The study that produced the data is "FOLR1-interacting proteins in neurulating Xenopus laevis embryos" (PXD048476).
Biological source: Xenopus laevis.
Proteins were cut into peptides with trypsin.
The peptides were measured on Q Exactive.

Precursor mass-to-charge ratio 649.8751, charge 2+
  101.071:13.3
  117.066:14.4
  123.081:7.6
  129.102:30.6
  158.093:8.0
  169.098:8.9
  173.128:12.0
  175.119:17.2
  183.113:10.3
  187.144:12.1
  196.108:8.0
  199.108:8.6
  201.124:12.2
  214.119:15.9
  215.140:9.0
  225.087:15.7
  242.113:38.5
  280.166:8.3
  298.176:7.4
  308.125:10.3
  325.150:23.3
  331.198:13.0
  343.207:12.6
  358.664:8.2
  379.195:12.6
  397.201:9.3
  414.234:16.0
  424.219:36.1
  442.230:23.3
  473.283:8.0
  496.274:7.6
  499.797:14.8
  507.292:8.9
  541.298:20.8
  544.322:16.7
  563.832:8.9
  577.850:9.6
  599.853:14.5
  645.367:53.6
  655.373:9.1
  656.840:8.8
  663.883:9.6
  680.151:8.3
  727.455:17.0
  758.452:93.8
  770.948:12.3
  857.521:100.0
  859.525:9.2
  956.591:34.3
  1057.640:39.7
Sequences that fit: {"(+57.02)-SPTVVITAQAVR": "moderate, 70%"}
Precursor neutral mass: 1297.736 Da
Matched peaks: {"101.071": "imm(Q)", "117.066": "a1", "158.093": "y1-NH3", "173.128": "TV-CO internal", "175.119": "y1", "183.113": "TV-H2O internal", "187.144": "IT-CO internal", "199.108": "PT internal", "201.124": "TV internal", "214.119": "a2", "215.140": "IT internal", "242.113": "b2", "280.166": "PTV-H2O internal", "298.176": "PTV internal", "325.150": "b3-H2O", "414.234": "a4", "424.219": "b4-H2O", "442.230": "b4", "473.283": "y4", "541.298": "b5", "544.322": "y5", "577.850": "y11^2", "645.367": "y6", "758.452": "y7", "857.521": "y8", "956.591": "y9", "1057.640": "y10"}